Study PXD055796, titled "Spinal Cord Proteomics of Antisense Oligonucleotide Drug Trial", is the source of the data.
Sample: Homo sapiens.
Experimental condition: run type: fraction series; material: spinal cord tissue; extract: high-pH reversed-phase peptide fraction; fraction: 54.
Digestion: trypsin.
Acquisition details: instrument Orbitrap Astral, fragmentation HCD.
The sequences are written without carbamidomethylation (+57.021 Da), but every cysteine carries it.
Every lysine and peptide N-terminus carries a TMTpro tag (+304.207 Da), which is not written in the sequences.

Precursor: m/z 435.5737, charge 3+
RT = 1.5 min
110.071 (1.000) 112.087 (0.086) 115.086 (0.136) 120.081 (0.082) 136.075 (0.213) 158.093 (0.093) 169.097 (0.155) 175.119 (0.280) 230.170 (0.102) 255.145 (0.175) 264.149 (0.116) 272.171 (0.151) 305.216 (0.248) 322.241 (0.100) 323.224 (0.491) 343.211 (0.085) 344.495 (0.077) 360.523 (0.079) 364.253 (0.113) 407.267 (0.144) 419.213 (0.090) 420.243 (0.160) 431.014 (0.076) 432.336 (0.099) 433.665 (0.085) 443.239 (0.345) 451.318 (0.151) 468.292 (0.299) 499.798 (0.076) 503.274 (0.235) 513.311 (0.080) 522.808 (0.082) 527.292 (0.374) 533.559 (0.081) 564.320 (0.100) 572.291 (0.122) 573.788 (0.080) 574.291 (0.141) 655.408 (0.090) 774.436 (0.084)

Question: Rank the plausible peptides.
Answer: DCTRPVPR 0.98

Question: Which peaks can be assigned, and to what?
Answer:
y1: 175.119
y2: 272.171
y4: 468.292
y7²⁺: 443.239
b1: 420.243
b4²⁺: 419.213
y1-NH3: 158.093
y2-NH3: 255.145
immonium R-NH3: 112.087
tag ion: 305.216

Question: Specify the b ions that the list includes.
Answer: b1 and b4.

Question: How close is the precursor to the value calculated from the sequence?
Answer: The theoretical value, m/z 435.5737, yields a relative error of +0.1 ppm.

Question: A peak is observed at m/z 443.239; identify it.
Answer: Assignment for m/z 443.239: y7²⁺, i.e. the last 7 residues (CTRPVPR), charge 2+.